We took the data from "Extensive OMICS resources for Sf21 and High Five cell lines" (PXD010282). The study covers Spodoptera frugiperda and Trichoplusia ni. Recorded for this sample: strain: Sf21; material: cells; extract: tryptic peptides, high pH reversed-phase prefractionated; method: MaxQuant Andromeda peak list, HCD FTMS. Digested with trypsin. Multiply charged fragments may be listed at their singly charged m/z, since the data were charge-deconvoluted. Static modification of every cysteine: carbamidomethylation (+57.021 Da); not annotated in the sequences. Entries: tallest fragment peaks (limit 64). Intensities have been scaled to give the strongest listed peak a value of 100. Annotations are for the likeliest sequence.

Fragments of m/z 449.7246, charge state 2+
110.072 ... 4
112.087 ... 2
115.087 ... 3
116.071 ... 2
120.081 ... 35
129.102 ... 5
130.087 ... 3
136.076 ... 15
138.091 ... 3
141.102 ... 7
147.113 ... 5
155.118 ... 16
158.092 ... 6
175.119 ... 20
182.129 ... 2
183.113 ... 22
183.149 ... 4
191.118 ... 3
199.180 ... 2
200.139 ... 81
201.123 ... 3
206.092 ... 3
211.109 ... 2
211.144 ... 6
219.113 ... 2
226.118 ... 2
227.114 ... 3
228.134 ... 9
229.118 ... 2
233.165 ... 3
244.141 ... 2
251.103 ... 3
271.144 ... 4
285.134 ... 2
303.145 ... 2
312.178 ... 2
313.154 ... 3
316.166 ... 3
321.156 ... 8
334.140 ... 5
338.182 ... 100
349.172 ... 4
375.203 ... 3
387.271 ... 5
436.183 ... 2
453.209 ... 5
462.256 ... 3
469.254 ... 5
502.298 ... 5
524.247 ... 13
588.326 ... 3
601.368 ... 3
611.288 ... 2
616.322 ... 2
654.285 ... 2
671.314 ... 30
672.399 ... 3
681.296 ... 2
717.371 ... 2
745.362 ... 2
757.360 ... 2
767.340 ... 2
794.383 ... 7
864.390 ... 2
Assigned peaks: {"y(1)": 175.119, "y(2)": 338.182, "y(3)": 453.209, "y(4)": 524.247, "y(5)": 671.314, "b(2)": 228.134, "b(3)": 375.203, "y(1)-NH3": 158.092, "y(2)-NH3": 321.156, "y(3)-NH3": 436.183, "y(5)-NH3": 654.285, "b(2)-NH3": 211.109, "a(2)": 200.139, "int FA-CO": 191.118, "int FA": 219.113, "int FAD": 334.140, "imm(R-NH3)": 112.087, "imm(F)": 120.081, "imm(Y)": 136.076}
Assignment: NLFADYR
ID confidence: 98%
Mods: none | Molecular formula: C41H59N11O12 | Calculated monoisotopic mass: 897.4345 Da | Neutral mass: 897.435 Da | Order not shown by the fragments: N1-L2